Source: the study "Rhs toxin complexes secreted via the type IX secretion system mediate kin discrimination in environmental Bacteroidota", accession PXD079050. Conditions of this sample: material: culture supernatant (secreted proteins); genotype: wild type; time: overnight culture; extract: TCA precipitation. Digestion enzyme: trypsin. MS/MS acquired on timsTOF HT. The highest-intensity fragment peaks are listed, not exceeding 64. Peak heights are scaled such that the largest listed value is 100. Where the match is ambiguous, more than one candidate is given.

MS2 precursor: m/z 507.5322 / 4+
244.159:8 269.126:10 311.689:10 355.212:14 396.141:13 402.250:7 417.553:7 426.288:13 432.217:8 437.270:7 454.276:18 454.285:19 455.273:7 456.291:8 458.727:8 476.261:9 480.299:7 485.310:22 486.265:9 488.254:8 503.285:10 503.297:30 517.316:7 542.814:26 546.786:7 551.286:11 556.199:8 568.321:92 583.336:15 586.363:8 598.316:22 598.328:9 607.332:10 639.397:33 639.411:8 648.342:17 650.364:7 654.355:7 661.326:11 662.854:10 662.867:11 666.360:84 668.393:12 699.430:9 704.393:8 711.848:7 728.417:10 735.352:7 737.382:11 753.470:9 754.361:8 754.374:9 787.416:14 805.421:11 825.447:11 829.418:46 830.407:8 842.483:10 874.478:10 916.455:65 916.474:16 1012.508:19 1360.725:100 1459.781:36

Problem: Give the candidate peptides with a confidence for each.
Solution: RPTVNVFENKNKIENPK
ID confidence: very high, 99%

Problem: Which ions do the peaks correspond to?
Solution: {"b3": 355.212, "b4": 454.276, "y9²⁺": 542.814, "b5-NH3": 551.286, "b5": 568.321, "y10-H2O²⁺": 598.328, "y10²⁺": 607.332, "b6-NH3": 650.364, "y6": 728.417, "y13²⁺": 787.416, "y7-NH3": 825.447, "y7": 842.483, "y11": 1360.725, "y12": 1459.781}
Probably mixed in: VSYYTQVR, charge 2, m/z 508.26; its peaks: y3 402.250, y4 503.297, y5 666.360, y6 829.418, y7 916.455